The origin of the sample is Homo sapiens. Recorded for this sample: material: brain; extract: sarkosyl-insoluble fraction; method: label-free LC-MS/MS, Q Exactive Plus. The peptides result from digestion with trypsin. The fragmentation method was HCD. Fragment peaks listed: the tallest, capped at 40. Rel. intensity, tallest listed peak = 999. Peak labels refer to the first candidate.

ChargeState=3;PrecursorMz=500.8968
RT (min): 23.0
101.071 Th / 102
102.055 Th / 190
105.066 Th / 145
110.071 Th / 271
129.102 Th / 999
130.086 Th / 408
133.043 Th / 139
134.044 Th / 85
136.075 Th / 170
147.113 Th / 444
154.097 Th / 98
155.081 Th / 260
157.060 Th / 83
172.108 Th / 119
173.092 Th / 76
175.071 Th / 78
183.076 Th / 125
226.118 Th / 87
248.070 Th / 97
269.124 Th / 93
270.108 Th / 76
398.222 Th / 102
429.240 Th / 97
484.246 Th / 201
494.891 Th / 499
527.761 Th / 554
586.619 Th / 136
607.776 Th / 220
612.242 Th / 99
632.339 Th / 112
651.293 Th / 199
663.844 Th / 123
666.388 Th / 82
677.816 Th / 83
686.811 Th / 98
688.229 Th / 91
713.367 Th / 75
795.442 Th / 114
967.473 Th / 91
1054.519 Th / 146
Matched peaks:
y1 +K: 147.113
y5: 666.388
y6 +E: 795.442
y6^2: 398.222
y8^2 +GD: 484.246
y9 +S: 1054.519
y9^2: 527.761
y10^2 +C[Carbamidomethyl]: 607.776
y11^2 +S: 651.293
y12^2 +A: 686.811
y1-18: 129.102
y1-17: 130.086
b2-17: 183.076
b3-18: 269.124
b3-17: 270.108
b7-18: 688.229
b11-18^2: 612.242
a1: 101.071
a2: 172.108
precursor-18^3: 494.891
internal SC[Carbamidomethyl]: 248.070
imm(E): 102.055
imm(C(cam)): 133.043
imm(Y): 136.075
Assignment: QASC[Carbamidomethyl]SGDEYRSLK
P(correct): 99%
Calculated mass: 1499.6675 Da | Mass error: +0.7 ppm | Intensity explained: 74% | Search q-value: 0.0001 | Protein match: Phosphoacetylglucosamine mutase (PGM3, O95394) | Position in protein: 197-209 | Precursor neutral mass: 1499.669 Da | Residues whose order the peaks leave open: G6-D7, Y9-L12